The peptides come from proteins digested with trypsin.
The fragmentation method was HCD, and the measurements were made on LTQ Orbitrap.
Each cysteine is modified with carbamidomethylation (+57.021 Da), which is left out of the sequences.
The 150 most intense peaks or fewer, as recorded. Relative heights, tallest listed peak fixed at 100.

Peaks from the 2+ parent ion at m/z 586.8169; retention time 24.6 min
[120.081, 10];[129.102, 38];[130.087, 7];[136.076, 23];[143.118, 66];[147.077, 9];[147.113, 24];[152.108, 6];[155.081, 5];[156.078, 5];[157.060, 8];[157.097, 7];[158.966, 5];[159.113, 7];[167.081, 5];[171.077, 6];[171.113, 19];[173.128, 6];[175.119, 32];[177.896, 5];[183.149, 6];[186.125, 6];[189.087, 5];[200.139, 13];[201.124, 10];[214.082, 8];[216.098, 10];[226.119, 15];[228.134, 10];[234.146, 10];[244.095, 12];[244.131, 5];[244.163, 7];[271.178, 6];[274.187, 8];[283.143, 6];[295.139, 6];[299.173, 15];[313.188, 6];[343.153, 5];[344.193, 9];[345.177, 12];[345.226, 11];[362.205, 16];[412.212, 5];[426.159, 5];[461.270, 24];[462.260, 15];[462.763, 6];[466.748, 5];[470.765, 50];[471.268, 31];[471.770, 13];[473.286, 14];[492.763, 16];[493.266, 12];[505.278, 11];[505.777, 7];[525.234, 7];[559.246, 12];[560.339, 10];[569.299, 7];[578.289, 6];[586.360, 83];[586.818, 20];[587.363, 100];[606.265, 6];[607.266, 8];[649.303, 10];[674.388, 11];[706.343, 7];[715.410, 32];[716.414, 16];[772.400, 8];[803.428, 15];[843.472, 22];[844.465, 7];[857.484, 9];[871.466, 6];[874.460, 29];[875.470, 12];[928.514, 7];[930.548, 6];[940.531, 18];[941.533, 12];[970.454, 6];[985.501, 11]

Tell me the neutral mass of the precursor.
1171.619 Da. Working: subtract the proton mass 1.00728 from the m/z, then multiply by 2.

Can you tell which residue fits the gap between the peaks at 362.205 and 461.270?
Gap 99.065: valine (V), residue mass 99.068.

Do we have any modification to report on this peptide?
The answer is no.

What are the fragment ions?
143.118 → a2
129.102 → y1-H2O
874.460 → y8
147.113 → y1
461.270 → y4
586.818 → prec 2+
171.113 → b2
492.763 → y9-H2O 2+
362.205 → y3
803.428 → y7
299.173 → b3
345.177 → y3-NH3
493.266 → y9-H2O 2+ iso1
875.470 → y8 iso1
985.501 → y9-NH3
674.388 → y6
560.339 → y5
234.146 → y2
344.193 → y3-H2O
130.087 → y1-NH3
313.188 → internal-IQA
271.178 → a3

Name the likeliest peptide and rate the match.
GIQAENVVQSK
Posterior probability: 99%

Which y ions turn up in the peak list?
y1, y2, y3, y4, y5, y6, y7 and y8.

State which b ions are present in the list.
b2 and b3.

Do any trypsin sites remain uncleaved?
No missed sites.

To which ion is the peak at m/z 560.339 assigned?
The peak at m/z 560.339 is y5: the last 5 residues (VVQSK), charge 1+.